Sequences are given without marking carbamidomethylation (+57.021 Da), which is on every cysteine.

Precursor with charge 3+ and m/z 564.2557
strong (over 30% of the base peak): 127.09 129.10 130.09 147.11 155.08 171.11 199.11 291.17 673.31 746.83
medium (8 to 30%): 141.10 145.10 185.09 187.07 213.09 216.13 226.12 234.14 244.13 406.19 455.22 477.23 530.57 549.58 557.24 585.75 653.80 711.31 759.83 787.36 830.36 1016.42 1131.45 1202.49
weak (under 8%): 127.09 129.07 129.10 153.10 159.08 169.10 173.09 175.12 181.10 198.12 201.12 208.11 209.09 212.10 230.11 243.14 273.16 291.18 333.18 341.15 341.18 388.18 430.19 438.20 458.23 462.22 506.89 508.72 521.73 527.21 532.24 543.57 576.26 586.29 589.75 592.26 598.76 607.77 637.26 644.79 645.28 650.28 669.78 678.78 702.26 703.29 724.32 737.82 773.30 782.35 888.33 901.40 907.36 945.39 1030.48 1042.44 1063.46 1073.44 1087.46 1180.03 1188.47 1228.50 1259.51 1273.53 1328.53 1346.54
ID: (+26.02)-TAADKDRGEEDADGSK
ID confidence: fairly high, 85%
Error: +0.6 ppm; Intensity explained: 48%; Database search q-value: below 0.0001; Protein: Eukaryotic translation initiation factor 4 gamma 1 (EIF4G1, Q04637); Position in protein: 741-756; Residues whose order the peaks leave open: G8-E10
Fragment annotation: y1-H2O+ 129.10; y1-NH3+ 130.09; y1+ 147.11; a2+ 171.11; b2-H2O+ 181.10; b2+ 199.11; y2-H2O+ 216.13; y5-H2O++ 230.11; y2+ 234.14; y3-H2O+ 273.16; y3+ 291.17; y4-H2O+ 388.18; y4+ 406.19; ADKD internal 430.19; y5+ 477.23; y10++ 532.24; y11++ 589.75; y6+ 592.26; b11-H2O++ 598.76; b11++ 607.77; y12-H2O++ 644.79; y12-NH3++ 645.28; y12++ 653.80; y7-H2O+ 703.29; y13++ 711.31; y14-H2O++ 737.82; y14++ 746.83; y15++ 782.35; y9+ 907.36; y10+ 1063.46

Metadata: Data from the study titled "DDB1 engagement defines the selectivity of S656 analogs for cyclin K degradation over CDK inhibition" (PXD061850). The biological material was derived from Homo sapiens. Peptides were generated by digestion with trypsin. Fragmentation was carried out by HCD, with Q Exactive HF as the instrument.